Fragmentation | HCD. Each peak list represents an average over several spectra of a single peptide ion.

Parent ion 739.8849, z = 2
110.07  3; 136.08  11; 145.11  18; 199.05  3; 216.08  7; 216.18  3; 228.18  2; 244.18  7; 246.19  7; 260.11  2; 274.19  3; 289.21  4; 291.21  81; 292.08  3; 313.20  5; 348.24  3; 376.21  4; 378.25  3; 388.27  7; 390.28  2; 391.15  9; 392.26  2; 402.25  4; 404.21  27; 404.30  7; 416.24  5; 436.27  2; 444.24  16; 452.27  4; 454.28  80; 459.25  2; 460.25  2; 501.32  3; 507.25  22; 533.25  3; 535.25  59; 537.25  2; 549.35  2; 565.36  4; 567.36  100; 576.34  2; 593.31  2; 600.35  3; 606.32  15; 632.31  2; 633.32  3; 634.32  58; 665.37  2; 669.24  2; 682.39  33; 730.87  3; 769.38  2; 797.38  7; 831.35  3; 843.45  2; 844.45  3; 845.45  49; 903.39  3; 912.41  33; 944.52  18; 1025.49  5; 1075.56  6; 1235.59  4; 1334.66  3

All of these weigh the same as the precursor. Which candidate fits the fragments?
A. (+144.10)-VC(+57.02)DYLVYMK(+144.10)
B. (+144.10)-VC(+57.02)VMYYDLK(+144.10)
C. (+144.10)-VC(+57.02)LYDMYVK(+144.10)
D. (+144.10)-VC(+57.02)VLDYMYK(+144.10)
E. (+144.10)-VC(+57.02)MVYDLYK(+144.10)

Answer: E

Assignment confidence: very high
Ion assignments:
mz,ion
136.08,immonium Y
145.11,tag ion
216.18,a_1
244.18,b_1
274.19,y_1-NH3
291.21,y_1
292.08,int(C(+57.02)M)
376.21,a_2
391.15,int(C(+57.02)MV)
404.21,b_2
436.27,y_2-H2O
454.28,y_2
507.25,a_3
535.25,b_3
549.35,y_3-H2O
567.36,y_3
606.32,a_4
634.32,b_4
665.37,y_4-NH3
682.39,y_4
769.38,a_5
797.38,b_5
845.45,y_5
912.41,b_6
944.52,y_6
1025.49,b_7
1075.56,y_7
1235.59,y_8